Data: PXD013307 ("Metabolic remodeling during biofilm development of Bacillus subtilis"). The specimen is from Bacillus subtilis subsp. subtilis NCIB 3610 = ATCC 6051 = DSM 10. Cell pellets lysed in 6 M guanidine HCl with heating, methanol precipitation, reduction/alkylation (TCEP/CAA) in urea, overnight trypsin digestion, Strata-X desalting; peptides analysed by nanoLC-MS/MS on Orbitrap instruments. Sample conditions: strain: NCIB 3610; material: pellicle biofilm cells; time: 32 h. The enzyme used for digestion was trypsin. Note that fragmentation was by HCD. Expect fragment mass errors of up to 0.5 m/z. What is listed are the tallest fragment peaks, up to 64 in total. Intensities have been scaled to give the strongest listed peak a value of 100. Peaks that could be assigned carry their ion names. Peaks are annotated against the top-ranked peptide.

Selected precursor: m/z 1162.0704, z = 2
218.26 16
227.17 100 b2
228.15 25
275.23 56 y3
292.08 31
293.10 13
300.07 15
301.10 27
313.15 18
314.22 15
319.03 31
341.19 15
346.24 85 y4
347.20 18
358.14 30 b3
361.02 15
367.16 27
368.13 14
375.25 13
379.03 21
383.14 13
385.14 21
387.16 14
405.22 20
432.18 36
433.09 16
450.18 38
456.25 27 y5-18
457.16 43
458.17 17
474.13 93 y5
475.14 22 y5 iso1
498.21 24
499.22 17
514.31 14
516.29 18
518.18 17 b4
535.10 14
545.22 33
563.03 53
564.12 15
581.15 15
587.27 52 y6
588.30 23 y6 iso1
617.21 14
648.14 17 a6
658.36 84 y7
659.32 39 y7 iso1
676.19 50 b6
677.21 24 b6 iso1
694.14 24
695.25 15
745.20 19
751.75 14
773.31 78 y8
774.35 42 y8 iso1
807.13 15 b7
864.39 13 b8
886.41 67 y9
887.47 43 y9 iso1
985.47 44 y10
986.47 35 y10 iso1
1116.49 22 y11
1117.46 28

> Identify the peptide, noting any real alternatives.
IIMC(+57.02)SAMGQQSMVIDAIQAGAK
How sure: 0.99

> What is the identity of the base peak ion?
m/z 227.17 corresponds to b2, i.e. the first 2 residues (II), charge 1+.